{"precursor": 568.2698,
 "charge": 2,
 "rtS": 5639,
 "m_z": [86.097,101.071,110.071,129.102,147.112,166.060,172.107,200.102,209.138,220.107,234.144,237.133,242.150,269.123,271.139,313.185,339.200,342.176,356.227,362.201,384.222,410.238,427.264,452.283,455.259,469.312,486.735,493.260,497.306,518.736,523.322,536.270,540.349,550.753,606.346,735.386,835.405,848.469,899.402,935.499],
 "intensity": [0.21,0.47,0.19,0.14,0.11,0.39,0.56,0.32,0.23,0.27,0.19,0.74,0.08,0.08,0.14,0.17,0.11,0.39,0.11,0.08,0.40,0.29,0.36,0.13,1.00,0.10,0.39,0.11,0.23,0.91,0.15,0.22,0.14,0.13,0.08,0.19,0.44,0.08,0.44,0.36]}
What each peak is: y1 +K (147.11) | y2 +S (234.14) | y3 +Q (362.20) | y7 (899.40) | y8²⁺ +H (518.74) | b2 +VH (237.13) | y1-H2O (129.10) | y7-CH4SO (835.41) | y8-CH4SO²⁺ (486.74) | a2 (209.14) | prec-CH4SO²⁺ (536.27) | immonium Q (101.07) | immonium H (110.07)
Peptide: VHGM(+15.99)FWQSK
Probability correct: 0.99
Mods: oxidation on M4; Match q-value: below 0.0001; Measured neutral mass: 1134.525 Da; Residues whose order the peaks leave open: G3-W6

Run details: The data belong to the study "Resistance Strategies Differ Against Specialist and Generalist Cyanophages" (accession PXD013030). Sample conditions: organism: Synechococcus; treatment: cyanophage infection. enzyme=trypsin. Instrument: Q Exactive (fragmentation by HCD).